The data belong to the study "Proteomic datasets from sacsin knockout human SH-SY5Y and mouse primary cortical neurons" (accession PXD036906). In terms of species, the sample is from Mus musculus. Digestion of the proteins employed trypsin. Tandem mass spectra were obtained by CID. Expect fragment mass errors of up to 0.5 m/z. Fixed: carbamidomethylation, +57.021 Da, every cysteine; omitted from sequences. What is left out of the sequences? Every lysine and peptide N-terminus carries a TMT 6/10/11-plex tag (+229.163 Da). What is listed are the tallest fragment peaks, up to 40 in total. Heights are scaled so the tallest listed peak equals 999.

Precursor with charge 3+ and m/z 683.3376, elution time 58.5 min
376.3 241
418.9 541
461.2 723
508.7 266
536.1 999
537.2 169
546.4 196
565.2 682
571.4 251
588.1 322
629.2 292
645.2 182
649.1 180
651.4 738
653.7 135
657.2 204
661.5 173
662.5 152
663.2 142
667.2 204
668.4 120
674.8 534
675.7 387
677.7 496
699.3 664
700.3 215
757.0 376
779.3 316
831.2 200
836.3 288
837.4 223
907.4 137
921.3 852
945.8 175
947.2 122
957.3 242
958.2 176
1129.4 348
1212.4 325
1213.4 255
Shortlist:
* YCTSSELAAHYCK 99%
Modified residues: only the fixed ones
Molecular formula: C83[13C]8H140N20[15N]2O27S2
Mass error: +0.0 ppm
Cleavages seen: 6 of 12
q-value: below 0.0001
Protein match: Phospholipid-transporting ATPase ABCA3 (Abca3, Q8R420)
Location: 1273-1285
Taxon: Mus musculus
Measured neutral mass: 2046.991 Da
Residues the ladder does not order: Y1-E6, L7-A8
Annotated peaks:
y2: 536.1
y3: 699.3
y4(2+): 418.9
b11(2+): 757.0
b9: 1212.4
y4: 836.3
b9 iso1: 1213.4
b8(2+): 571.4
b6: 957.3
y1: 376.3
y3 iso1: 700.3
y7(2+): 546.4
y9-H2O(2+): 645.2
b6 iso1: 958.2
y2 iso1: 537.2
y5: 907.4